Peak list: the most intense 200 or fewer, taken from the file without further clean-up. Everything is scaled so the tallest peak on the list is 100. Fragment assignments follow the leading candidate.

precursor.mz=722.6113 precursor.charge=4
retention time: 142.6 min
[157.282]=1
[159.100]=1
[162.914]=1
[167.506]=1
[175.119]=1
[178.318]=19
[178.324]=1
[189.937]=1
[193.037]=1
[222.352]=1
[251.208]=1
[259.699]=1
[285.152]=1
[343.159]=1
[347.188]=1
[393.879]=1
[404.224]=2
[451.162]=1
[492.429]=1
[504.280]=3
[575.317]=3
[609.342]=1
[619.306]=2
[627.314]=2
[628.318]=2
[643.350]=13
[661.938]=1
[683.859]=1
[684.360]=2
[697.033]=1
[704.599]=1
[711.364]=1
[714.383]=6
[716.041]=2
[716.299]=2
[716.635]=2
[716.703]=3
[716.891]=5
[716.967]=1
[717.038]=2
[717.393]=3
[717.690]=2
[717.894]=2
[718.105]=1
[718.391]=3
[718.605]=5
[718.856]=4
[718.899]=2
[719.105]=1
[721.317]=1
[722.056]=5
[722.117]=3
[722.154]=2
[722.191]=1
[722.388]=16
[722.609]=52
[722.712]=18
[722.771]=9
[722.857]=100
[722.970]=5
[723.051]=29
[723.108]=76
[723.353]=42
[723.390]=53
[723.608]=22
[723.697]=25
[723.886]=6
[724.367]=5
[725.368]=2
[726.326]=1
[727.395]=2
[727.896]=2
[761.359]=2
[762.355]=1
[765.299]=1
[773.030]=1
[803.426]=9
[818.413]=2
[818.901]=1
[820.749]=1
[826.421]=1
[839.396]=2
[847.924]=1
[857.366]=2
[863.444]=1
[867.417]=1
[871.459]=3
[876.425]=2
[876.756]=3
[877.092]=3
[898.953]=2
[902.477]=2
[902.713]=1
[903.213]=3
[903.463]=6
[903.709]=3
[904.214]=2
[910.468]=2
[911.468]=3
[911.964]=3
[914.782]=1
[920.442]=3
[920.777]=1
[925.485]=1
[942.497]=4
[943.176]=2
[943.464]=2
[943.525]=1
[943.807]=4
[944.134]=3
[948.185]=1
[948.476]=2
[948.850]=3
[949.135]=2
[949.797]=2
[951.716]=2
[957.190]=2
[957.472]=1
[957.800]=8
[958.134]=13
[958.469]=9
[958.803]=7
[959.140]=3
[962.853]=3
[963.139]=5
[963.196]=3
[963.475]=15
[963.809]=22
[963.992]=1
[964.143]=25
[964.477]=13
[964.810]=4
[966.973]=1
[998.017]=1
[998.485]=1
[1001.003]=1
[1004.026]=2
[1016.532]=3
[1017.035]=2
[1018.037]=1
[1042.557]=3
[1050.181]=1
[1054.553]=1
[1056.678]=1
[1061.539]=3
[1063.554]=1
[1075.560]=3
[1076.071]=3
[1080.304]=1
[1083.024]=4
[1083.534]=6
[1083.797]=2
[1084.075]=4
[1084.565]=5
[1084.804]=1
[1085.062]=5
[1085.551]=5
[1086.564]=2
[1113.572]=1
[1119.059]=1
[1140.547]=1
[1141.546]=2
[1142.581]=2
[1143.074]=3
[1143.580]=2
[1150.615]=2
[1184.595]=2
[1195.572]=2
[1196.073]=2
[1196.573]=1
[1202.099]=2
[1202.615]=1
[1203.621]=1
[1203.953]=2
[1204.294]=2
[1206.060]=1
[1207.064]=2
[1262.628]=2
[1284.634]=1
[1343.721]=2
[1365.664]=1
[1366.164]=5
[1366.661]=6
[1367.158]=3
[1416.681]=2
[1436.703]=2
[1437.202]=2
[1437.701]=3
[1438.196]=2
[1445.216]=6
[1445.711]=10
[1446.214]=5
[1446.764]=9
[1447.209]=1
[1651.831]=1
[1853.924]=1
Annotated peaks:
* 175.119 = y1
* 627.314 = y11^2+
* 876.425 = y23^3+
* 159.100 = z1
* 857.366 = z7
* 619.306 = z11^2+
* 911.468 = z16^2+
* 1083.024 = z19^2+
* 1140.547 = z20^2+
* 1206.060 = z21^2+
* 1262.628 = z22^2+
* 609.342 = c5
* 724.367 = c6
* 839.396 = c7
* 1651.831 = c14
* 826.421 = c14^2+
* 1016.532 = c18^2+
* 1142.581 = c20^2+
* 1365.664 = c24^2+
* 910.468 = y16-H2O^2+
* 721.317 = z6+H
* 718.105 = precursor-H2O^4+
* 722.609 = precursor^4+
* 963.139 = precursor^3+
* 722.857 = precursor^4+ M+1
* 723.108 = precursor^4+ M+2
* 723.353 = precursor^4+ M+3
* 725.368 = c6 M+1
* 876.756 = y23^3+ M+1
* 877.092 = y23^3+ M+2
* 911.964 = z16^2+ M+1
* 963.475 = precursor^3+ M+1
* 963.809 = precursor^3+ M+2
* 964.143 = precursor^3+ M+3
* 1017.035 = c18^2+ M+1
* 1083.534 = z19^2+ M+1
* 1143.074 = c20^2+ M+1
* 1143.580 = c20^2+ M+2
* 1366.164 = c24^2+ M+1
* 1366.661 = c24^2+ M+2
* 1367.158 = c24^2+ M+3
Proposed peptide: LFSIMDDDLKEDLVVPAIHDEPGYR
ID confidence: 0.90
Also possible: none in contention
Calculated mass: 2886.4110 Da
Share of listed intensity explained: 42%
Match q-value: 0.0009
Measured neutral mass: 2886.416 Da

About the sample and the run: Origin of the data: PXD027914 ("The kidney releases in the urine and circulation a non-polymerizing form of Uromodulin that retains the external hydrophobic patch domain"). Conditions of this sample: organism: Homo sapiens; method: Orbitrap Fusion Lumos, trypsin digest, EThcD. Cleavage enzyme: trypsin. The fragmentation method was EThcD.